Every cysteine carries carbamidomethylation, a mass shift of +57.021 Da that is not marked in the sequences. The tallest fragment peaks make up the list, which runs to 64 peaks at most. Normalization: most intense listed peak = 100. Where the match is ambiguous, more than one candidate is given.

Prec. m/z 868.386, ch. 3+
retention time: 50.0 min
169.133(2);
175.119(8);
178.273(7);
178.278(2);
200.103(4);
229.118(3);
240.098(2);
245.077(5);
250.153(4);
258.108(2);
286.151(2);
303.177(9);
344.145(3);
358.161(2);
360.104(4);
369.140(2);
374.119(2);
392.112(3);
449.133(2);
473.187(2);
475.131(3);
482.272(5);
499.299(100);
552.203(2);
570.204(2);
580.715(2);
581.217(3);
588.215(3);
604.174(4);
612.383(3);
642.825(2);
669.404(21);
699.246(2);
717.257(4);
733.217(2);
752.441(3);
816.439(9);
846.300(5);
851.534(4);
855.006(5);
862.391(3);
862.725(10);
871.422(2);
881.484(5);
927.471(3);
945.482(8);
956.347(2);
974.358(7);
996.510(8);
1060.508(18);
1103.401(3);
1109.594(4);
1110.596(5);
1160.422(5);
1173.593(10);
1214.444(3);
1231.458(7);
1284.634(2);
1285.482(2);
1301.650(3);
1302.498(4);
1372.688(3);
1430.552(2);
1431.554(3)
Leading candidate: IDDEDEEQEGAAQLDEM[+15.9949]GLPVQR
Match probability: 0.99
Alternatives: n/a
Molecular formula: C105H167N29O46S
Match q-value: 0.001
Source protein: DNA replication licensing factor MCM2 (MCM2, P29469)
Position in protein: 129-151
Protein's organism: Saccharomyces cerevisiae
Assignments: y1 at 175.119, internal AQ at 200.103, b2 at 229.118, internal EQ-H2O at 240.098, internal DE at 245.077, y4++ at 250.153, internal EQ at 258.108, y2-NH3 at 286.151, y2 at 303.177, b3 at 344.145, internal LDE at 358.161, internal DDE at 360.104, internal EDE at 374.119, internal DEM[+15.9949] at 392.112, internal DEM[+15.9949]G at 449.133, b4 at 473.187, internal DDED at 475.131, y4-NH3 at 482.272, y4 at 499.299, b5-H2O at 570.204, b5 at 588.215, y5 at 612.383, y6 at 669.404, b6-H2O at 699.246, b6 at 717.257, y7-CH4SO at 752.441, y7 at 816.439, b7 at 846.300, y8-CH4SO at 881.484, y8-H2O at 927.471, y8 at 945.482, b8-H2O at 956.347, b8 at 974.358, y9-CH4SO at 996.510, y9 at 1060.508, b9 at 1103.401, y10-CH4SO at 1109.594, y10-CH4SO M+1 at 1110.596, b10 at 1160.422, y10 at 1173.593, b11 at 1231.458, y11-NH3 at 1284.634, y11 at 1301.650, b12 at 1302.498, y12 at 1372.688, b13 at 1430.552, b13 M+1 at 1431.554

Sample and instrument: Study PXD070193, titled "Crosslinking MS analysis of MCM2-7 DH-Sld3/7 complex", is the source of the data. The sample was sourced from Saccharomyces cerevisiae. Conditions of this sample: run type: fraction series; material: purified MCM2-7 double hexamer-Sld3/Sld7 protein complex; treatment: BS3 crosslinking; dose: 5 mM BS3; extract: tryptic peptides, size exclusion enriched crosslinked peptides; fraction: SEC fraction 8. Peptides were produced with trypsin as the protease. The instrument in this experiment was Orbitrap Fusion Lumos.